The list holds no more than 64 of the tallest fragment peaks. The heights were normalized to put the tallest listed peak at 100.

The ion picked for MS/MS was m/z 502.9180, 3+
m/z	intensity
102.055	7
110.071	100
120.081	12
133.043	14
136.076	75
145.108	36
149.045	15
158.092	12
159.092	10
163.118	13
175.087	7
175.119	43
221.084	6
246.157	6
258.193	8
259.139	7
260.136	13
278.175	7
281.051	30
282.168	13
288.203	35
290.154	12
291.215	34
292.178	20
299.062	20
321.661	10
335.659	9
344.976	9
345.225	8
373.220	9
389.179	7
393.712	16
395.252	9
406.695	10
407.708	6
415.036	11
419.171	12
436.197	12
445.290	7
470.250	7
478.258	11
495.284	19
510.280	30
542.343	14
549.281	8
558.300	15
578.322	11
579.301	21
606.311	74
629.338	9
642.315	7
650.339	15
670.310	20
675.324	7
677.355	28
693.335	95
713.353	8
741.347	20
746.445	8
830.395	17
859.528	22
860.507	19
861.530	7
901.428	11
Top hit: (itraq4)-FWQAHSGIC(cam)TR
How sure: almost certain
Modifications: an iTRAQ 4-plex tag on the N-terminus and carbamidomethylation on C9
Precursor mass error: +0.1 ppm
Intensity explained: 46%
Protein: Target of rapamycin complex subunit LST8 (Mlst8, Q9DCJ1)
Residues: 26-36
Measured neutral mass: 1505.732 Da
Annotation: 110.071 is immonium H; 120.081 is immonium F; 133.043 is immonium C(cam); 145.108 is intact tag; 158.092 is y1-17; 159.092 is immonium W; 175.119 is y1; 259.139 is y2-17; 292.178 is b1; 406.695 is y7-18^2+; 407.708 is b5^2+; 419.171 is y3-17; 436.197 is y3; 478.258 is b2; 549.281 is y4; 578.322 is a3; 606.311 is b3; 675.324 is y6-18; 677.355 is b4; 693.335 is y6; 830.395 is y7

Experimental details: Sample origin: Mus musculus. Experimental condition: material: sperm; itraq mix: Cmtm4 knockout and wild type. Peptides were generated by digestion with trypsin. The data come from Q Exactive.